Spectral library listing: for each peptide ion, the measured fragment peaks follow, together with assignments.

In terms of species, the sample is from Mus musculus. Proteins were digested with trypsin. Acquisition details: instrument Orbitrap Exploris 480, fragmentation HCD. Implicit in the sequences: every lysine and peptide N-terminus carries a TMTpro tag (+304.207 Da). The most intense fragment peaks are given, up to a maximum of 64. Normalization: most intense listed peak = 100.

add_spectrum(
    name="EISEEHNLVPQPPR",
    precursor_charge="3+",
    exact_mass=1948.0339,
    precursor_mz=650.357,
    mzs=[175.120,212.141,226.121,226.612,228.136,230.172,251.087,252.111,255.147,267.111,309.195,329.196,352.201,369.227,434.261,451.323,482.313,492.264,500.217,501.270,510.875,515.222,515.267,519.352,528.881,530.876,538.356,547.346,549.779,555.315,558.291,563.284,563.781,572.289,577.314,590.796,590.824,590.846,594.341,606.322,608.837,614.834,616.367,620.317,628.831,634.378,655.854,693.410,710.315,715.451,735.427,763.422,806.495,813.081,814.523,864.471,892.466,903.512,920.539,931.504,1057.591,1186.641,1402.719,1754.889],
    intensities=[10,8,8,3,4,3,4,10,4,4,3,4,32,22,14,10,7,5,3,7,6,3,36,3,5,8,4,13,8,3,8,3,4,59,4,4,3,4,100,4,10,7,5,3,12,11,4,28,3,5,5,24,27,3,4,12,56,4,31,3,4,3,4,3],
    ann=["y1","","internal PQ","","internal NL","","","internal HN","y2-NH3","internal EH","","","y3-NH3","y3","b1","","","","","","","","b6++","a2","","","","b2","","","","b7-H2O++","b7-NH3++","b7++","y5-NH3","","","","y5","","","","b3-H2O","b8-NH3++","b8++","b3","","y6","","","a4","b4","y7","","","a5","b5","y8-NH3","y8","","y9","y10","y12",""]
)
Confidence: secure, 99%

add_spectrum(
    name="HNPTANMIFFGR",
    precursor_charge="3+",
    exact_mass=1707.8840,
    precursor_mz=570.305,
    mzs=[120.081,153.103,158.093,170.093,171.114,175.120,181.098,186.088,199.109,207.644,215.115,218.097,221.641,230.171,232.141,246.092,252.135,264.666,267.150,278.663,279.099,287.136,295.143,304.680,305.215,317.129,327.190,354.711,355.202,355.700,359.176,360.195,362.184,363.717,368.708,377.714,379.210,384.189,404.228,406.264,414.280,442.275,456.257,459.301,461.742,470.255,509.253,511.297,515.231,526.280,528.324,535.775,542.336,556.319,639.364,649.348,770.405,780.388,867.421,884.448,895.419,955.486,1056.534,1153.586],
    intensities=[21,6,11,6,20,19,12,8,6,44,13,5,39,5,9,6,5,7,11,80,6,6,5,5,17,9,12,5,7,9,7,12,12,7,36,17,13,7,10,9,30,100,5,8,8,15,9,10,6,51,20,5,8,81,51,5,26,5,8,45,8,54,24,19],
    ann=["F immonium","","y1-NH3","","internal PT-CO","y1","internal PT-H2O","internal AN","internal PT","","y2-NH3","internal NM-CO","b1++","","y2","internal NM","","","internal FF-CO","b2++","","internal TAN","internal FF","","whole tag","internal ANM","b3++","","","","internal NMI","","y3-NH3","","b4-H2O++","b4++","y3","internal NPTA","b5-H2O++","","a1","b1","","","b6-NH3++","b6++","y4-NH3","","internal PTANM","y4","a2","b7++","","b2","y5","","y6","","y7-NH3","y7","","y8","y9","y10"]
)
Confidence: secure, 99%